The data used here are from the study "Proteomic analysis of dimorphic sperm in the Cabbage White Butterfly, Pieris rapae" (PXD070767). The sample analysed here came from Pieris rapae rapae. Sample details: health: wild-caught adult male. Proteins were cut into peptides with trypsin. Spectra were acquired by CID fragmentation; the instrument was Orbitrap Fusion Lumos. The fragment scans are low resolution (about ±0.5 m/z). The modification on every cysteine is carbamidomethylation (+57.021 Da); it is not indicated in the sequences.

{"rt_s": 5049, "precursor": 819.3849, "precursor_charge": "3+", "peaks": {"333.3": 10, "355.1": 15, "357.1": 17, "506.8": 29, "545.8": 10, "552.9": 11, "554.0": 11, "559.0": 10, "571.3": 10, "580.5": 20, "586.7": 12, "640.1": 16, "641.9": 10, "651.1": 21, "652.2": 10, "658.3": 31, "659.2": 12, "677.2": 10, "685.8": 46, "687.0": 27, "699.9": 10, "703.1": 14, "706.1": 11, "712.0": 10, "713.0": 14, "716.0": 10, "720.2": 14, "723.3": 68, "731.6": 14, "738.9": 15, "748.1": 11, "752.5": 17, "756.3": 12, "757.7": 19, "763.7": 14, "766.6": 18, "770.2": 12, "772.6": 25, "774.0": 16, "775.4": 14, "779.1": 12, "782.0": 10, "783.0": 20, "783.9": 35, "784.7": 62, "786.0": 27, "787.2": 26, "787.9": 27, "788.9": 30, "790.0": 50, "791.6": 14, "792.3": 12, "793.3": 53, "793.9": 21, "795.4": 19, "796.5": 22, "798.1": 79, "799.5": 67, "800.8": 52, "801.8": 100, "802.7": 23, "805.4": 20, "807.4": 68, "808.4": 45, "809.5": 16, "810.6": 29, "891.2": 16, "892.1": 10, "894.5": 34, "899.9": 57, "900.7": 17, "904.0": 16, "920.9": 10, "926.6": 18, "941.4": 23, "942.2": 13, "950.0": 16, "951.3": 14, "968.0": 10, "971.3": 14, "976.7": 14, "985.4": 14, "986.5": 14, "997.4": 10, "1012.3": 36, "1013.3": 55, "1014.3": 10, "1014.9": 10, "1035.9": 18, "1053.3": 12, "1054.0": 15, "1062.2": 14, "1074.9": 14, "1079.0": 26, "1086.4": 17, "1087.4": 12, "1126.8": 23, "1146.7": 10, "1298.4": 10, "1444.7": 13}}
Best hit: AMLLQTPESDPNFPTYYTPDR
Chance of being right: 90%
Modified residues: none
Precursor error: -1.5 ppm
Bonds covered: 4 of 20
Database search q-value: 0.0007
Source protein: DM10 domain-containing protein (PMACD_LOCUS9828, A0A821U4K9)
Location: 288-308
Fragment annotation: b13 2+ (723.3), y15 2+ (899.9), y11 2+ (685.8), y8 (1012.3), b16-H2O 2+ (894.5), b6 (658.3), y5 (651.1), b10 (1086.4), b13 (1444.7), b6 M+1 (659.2), b10 M+1 (1087.4), y5 M+1 (652.2)